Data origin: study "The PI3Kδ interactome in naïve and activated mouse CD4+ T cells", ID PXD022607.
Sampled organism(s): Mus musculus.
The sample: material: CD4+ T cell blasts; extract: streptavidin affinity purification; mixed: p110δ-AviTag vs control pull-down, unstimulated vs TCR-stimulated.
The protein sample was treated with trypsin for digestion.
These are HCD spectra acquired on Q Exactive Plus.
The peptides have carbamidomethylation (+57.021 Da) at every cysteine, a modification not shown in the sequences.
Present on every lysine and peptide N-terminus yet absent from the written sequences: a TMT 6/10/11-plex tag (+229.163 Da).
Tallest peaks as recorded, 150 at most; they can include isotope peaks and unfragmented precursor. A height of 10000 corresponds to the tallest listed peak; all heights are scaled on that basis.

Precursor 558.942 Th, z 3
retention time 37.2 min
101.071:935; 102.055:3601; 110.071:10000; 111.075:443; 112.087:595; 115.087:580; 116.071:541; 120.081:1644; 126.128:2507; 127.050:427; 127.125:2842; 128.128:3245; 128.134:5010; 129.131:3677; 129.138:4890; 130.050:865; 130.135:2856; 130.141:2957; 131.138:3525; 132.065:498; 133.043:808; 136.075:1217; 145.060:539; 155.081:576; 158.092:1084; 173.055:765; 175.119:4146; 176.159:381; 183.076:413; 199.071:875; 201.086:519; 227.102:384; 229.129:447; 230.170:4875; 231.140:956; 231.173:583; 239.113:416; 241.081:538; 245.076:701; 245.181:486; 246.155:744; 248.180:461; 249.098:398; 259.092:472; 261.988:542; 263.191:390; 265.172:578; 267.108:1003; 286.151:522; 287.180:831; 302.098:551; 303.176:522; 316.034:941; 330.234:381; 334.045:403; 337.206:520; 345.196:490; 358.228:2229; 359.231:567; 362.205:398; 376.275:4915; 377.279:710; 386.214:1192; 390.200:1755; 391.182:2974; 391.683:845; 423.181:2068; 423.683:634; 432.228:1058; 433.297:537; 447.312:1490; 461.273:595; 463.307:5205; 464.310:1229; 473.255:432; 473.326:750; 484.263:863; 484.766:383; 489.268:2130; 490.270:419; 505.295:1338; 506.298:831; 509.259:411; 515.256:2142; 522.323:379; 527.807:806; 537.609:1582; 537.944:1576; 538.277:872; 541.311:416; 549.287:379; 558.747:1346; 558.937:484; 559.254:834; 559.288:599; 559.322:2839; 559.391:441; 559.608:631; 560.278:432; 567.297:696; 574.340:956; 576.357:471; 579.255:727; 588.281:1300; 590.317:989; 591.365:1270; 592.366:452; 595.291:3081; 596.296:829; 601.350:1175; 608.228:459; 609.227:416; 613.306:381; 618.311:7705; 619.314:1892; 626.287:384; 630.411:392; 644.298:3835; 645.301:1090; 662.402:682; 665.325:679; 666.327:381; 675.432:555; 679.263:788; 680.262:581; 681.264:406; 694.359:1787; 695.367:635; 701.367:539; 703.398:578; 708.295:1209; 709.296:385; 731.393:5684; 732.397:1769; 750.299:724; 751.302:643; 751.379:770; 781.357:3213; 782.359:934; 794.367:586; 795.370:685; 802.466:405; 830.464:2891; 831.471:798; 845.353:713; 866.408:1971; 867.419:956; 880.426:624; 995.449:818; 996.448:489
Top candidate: CVELVHEEM[+15.9949]QR (0.99)
Protein's organism: Mus musculus
Peak annotations:
- 101.071: Imm-Q
- 102.055: Imm-E
- 110.071: Imm-H
- 111.075: Imm-H iso1
- 112.087: Imm-R-17
- 126.128: tag reporter
- 127.125: tag reporter
- 128.128: tag reporter
- 128.134: tag reporter
- 129.131: tag reporter
- 129.138: tag reporter
- 130.135: tag reporter
- 130.141: tag reporter
- 131.138: tag reporter
- 133.043: Imm-C(cam)
- 158.092: y_1-17
- 175.119: y_1
- 230.170: cleaved tag
- 231.173: cleaved tag iso1
- 286.151: y_2-17
- 303.176: y_2
- 362.205: a_1
- 386.214: y_3-64
- 390.200: b_1
- 391.182: y_6-64^2
- 391.683: y_6-64^2 iso1
- 423.181: y_6^2
- 423.683: y_6^2 iso1
- 461.273: a_2
- 484.263: b_6^2
- 484.766: b_6^2 iso1
- 489.268: b_2
- 490.270: b_2 iso1
- 515.256: y_4-64
- 537.609: p-64^3
- 537.944: p-64^3 iso1
- 538.277: p-64^3 iso2
- 558.937: p^3
- 579.255: y_4
- 590.317: a_3
- 613.306: b_8^2
- 618.311: b_3
- 619.314: b_3 iso1
- 644.298: y_5-64
- 645.301: y_5-64 iso1
- 703.398: a_4
- 708.295: y_5
- 709.296: y_5 iso1
- 731.393: b_4
- 732.397: b_4 iso1
- 781.357: y_6-64
- 782.359: y_6-64 iso1
- 802.466: a_5
- 830.464: b_5
- 831.471: b_5 iso1
- 845.353: y_6
- 880.426: y_7-64